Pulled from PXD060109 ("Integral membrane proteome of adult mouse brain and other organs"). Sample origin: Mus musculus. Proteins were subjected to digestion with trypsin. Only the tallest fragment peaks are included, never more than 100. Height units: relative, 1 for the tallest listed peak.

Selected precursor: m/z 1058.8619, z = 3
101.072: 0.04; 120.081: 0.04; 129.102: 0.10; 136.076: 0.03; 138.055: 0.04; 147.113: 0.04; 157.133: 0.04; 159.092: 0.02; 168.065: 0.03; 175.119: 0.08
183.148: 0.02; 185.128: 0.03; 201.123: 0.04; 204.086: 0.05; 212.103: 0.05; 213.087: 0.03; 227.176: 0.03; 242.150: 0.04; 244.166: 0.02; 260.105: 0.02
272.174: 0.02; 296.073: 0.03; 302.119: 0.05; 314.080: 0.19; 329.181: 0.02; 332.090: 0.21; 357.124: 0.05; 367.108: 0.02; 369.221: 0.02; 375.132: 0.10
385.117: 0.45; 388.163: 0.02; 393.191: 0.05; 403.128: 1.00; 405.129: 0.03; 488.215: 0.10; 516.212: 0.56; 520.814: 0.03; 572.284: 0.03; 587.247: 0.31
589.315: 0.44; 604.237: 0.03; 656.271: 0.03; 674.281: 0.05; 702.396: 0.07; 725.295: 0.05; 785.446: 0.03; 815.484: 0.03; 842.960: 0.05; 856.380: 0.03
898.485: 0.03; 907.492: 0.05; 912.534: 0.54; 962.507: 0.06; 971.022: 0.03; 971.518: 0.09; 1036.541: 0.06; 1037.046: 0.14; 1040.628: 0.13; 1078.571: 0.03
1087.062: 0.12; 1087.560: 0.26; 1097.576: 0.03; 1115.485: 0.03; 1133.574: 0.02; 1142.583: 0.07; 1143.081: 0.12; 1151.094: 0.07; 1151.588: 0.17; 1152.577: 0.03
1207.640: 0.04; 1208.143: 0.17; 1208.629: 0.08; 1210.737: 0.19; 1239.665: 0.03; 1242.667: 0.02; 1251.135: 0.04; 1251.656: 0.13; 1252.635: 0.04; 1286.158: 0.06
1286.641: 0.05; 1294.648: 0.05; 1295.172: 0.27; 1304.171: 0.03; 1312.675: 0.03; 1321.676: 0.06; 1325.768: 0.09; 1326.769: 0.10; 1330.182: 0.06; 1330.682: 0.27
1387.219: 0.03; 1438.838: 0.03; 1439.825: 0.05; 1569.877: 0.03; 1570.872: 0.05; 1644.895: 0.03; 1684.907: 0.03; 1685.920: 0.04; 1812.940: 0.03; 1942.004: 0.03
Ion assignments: 175.119: y1; 393.191: y3; 589.315: y5; 702.396: y6; 815.484: y7; 912.534: y8; 1040.628: y9; 520.814: y9(2+); 1210.737: y11; 1325.768: y12; 1438.838: y13; 1569.877: y14; 785.446: y14(2+); 1684.907: y15; 842.960: y15(2+); 971.022: y17(2+); 1036.541: y18(2+); 1087.062: y19(2+); 1151.094: y20(2+); 1207.640: y21(2+); 1251.135: y22(2+); 1294.648: y23(2+); 1330.182: y24(2+); 332.090: b3; 403.128: b4; 516.212: b5; 587.247: b6; 674.281: b7; 572.284: y5-NH3; 898.485: y16-NH3(2+); 962.507: y17-NH3(2+); 1142.583: y20-NH3(2+); 1286.158: y23-NH3(2+); 1321.676: y24-NH3(2+); 314.080: b3-H2O; 385.117: b4-H2O; 656.271: b7-H2O; 856.380: b9-H2O; 375.132: a4; 488.215: a5; 157.133: int. AI-CO; 185.128: int. AI; 201.123: int. SL; 227.176: int. LL; 242.150: int. LQ; 260.105: int. MQ; 329.181: int. SLQ; 388.163: int. MQQ; 101.072: immonium Q; 1037.046: y18(2+) M+1; 1087.560: y19(2+) M+1; 1143.081: y20-NH3(2+) M+1; 1151.588: y20(2+) M+1; 1326.769: y12 M+1; 1570.872: y14 M+1; 1685.920: y15 M+1
Best candidate: C[+39.9949]STAIASSLQTMQQDMIDGLKPLLPVSMR, probability 0.70
Precursor neutral mass: 3173.564 Da